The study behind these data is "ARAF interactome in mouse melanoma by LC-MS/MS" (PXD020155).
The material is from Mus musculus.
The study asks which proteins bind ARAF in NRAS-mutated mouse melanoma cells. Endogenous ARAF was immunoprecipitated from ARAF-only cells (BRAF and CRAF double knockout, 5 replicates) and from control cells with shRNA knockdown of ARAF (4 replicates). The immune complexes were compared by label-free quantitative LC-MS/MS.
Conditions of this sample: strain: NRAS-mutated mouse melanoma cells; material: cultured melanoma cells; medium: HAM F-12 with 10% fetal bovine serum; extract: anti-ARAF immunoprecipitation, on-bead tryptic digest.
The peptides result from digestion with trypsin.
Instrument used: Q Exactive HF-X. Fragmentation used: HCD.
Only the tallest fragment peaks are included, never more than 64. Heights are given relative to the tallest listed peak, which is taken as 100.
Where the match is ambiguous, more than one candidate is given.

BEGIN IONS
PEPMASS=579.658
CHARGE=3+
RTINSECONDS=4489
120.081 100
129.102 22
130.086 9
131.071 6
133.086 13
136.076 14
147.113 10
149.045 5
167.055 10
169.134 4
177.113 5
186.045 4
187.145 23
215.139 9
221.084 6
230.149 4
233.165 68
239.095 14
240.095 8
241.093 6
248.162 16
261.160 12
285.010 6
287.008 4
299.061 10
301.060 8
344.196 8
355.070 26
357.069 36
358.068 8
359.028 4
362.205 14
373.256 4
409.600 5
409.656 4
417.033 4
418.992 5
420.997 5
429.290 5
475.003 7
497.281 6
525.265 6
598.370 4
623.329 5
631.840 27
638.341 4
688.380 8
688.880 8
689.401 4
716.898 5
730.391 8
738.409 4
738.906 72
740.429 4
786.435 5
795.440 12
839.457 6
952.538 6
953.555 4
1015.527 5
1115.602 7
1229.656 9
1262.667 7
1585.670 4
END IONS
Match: FLTIPRLEELYNTK, probability 0.99
Formula: C81H129N19O23; Calculated mass: 1735.9509 Da; Share of listed intensity explained: 63%; Backbone bonds with an ion: 9 of 13; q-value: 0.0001; Neutral mass: 1735.952 Da
Ion assignments:
imm. F: 120.081
y1-H2O: 129.102
y1-NH3: 130.086
imm. Y: 136.076
y1: 147.113
int(LT-CO): 187.145
int(LT): 215.139
y2-H2O: 230.149
a2: 233.165
y2: 248.162
b2: 261.160
b3-H2O: 344.196
b3: 362.205
y4: 525.265
y10-NH3(2+): 623.329
y10(2+): 631.840
y5: 638.341
b11(2+): 688.380
b11(2+)+i: 688.880
y12-NH3(2+): 730.391
int(PRLEEL): 738.409
y12(2+): 738.906
y13-H2O(2+): 786.435
y13(2+): 795.440
b8-NH3: 953.555
y10: 1262.667